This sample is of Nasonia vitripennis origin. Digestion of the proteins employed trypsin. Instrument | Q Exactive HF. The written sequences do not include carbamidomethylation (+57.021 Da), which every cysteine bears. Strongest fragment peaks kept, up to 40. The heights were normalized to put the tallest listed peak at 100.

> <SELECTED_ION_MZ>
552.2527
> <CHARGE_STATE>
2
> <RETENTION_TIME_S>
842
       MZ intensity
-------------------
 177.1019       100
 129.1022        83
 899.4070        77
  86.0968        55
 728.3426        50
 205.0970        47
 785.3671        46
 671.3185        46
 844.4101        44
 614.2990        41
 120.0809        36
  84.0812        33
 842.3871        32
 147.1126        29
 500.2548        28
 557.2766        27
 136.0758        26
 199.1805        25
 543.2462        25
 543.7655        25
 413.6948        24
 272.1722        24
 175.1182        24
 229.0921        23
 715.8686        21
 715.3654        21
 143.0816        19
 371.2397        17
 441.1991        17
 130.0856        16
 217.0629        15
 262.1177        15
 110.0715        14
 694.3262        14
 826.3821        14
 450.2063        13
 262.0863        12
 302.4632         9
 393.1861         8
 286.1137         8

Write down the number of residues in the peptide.
A total of 14 residues.

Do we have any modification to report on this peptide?
No, there is none to report.

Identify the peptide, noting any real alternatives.
GFGGGGGGGGGNPR
Confidence in the match: 99%
Runners-up: none in contention

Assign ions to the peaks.
120.08 (imm F) | 175.12 (y1) | 177.10 (a2) | 205.10 (b2) | 229.09 (int(GGN)) | 262.12 (b3) | 272.17 (y2) | 286.11 (int(GGGN)) | 393.19 (y10++) | 450.21 (y12++) | 500.25 (y5) | 543.25 (parent-H2O++) | 557.28 (y6) | 614.30 (y7) | 671.32 (y8) | 728.34 (y9) | 785.37 (y10) | 842.39 (y11) | 899.41 (y12)